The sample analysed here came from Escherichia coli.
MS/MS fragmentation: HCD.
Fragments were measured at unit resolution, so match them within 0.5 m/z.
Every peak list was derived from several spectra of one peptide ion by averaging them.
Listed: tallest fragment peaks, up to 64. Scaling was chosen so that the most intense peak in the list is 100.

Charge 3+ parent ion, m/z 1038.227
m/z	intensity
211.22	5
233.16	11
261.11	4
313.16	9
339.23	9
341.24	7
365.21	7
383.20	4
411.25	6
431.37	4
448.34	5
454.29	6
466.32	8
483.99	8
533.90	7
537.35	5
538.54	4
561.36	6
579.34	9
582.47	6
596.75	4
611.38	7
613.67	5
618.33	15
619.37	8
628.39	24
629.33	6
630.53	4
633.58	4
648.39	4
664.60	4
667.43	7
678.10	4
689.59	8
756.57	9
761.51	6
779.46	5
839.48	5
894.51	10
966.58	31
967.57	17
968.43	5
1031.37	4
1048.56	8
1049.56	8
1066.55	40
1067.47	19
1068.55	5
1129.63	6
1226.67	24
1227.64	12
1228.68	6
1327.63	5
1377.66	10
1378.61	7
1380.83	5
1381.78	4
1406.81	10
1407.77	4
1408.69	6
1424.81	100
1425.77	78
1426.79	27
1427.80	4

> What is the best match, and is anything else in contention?
INHTLSLDGDPVDVLVPTPYPLQPGSVIR, 0.99

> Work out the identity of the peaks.
211.22 is b2-NH3, 365.21 is b3, 466.32 is b4, 483.99 is y9++, 533.90 is b10++, 561.36 is b5-H2O, 579.34 is b5, 582.47 is b11++, 611.38 is y6-NH3, 628.39 is y6, 629.33 is y6 iso1, 648.39 is b6-H2O, 689.59 is b13++, 756.57 is y7, 761.51 is b7-H2O, 779.46 is b7, 894.51 is b8, 966.58 is y9, 967.57 is y9 iso1, 1048.56 is b10-H2O, 1049.56 is b10-NH3, 1066.55 is b10, 1067.47 is b10 iso1, 1129.63 is y10, 1226.67 is y11, 1227.64 is y11 iso1, 1327.63 is y12, 1377.66 is b13, 1378.61 is b13 iso1, 1406.81 is y13-H2O, 1424.81 is y13, 1425.77 is y13 iso1

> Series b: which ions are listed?
b3, b4, b5, b7, b8, b10, b11 and b13.

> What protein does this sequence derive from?
Inorganic pyrophosphatase (ppa, P0A7A9), residues 59 to 87.

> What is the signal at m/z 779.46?
The ion b7 accounts for m/z 779.46: the first 7 residues (INHTLSL), charge 1+.